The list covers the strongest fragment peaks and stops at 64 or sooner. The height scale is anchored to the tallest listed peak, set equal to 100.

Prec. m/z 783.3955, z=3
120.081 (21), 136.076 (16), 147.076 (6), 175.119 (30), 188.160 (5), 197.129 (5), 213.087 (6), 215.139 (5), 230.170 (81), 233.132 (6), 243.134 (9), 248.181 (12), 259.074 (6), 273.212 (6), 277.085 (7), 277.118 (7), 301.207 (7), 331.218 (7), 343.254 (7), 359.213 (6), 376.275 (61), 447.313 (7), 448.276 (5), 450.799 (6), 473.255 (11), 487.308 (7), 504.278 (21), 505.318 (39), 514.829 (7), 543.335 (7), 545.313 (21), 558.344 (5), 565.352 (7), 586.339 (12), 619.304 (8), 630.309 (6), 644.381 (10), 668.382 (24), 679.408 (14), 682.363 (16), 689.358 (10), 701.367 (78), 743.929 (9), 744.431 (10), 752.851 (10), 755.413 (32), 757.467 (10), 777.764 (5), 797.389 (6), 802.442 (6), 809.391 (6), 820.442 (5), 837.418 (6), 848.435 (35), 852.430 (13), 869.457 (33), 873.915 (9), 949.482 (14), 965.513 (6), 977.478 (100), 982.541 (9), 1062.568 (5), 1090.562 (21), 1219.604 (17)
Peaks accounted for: imm. F at 120.081; imm. Y at 136.076; int EL-CO at 215.139; intact tag at 230.170; int EL at 243.134; int EM[+15.9949]-H2O at 259.074; int EM[+15.9949] at 277.085; int FE at 277.118; a1 at 331.218; b1 at 359.213; y1 at 376.275; b2 at 473.255; y2-H2O at 487.308; y2 at 505.318; a3 at 558.344; b3 at 586.339; y3 at 668.382; b4 at 701.367; y4 at 755.413; a5 at 820.442; b5 at 848.435; y5-NH3 at 852.430; y5 at 869.457; a6 at 949.482; y6-NH3 at 965.513; b6 at 977.478; y6 at 982.541; a7 at 1062.568; b7 at 1090.562; b8 at 1219.604
Candidate sequences:
- [+229.1629]-ENLDFELEM[+15.9949]LNSYEK[+229.1629] [99%]
Elemental formula: C98[13C]8H164N20[15N]2O35S
Explained intensity: 69%
Bond coverage: 14 of 14
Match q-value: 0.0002
Source protein: Tripeptidyl-peptidase 2 (TppII, Q9V6K1)
Protein's organism: Drosophila melanogaster
Observed mass: 2347.165 Da
Order taken from the database: none

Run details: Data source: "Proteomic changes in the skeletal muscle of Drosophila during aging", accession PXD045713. The sample was taken from Drosophila melanogaster. Protein digestion was performed with trypsin. Peptides were fragmented with HCD and the spectra were recorded on Orbitrap Fusion.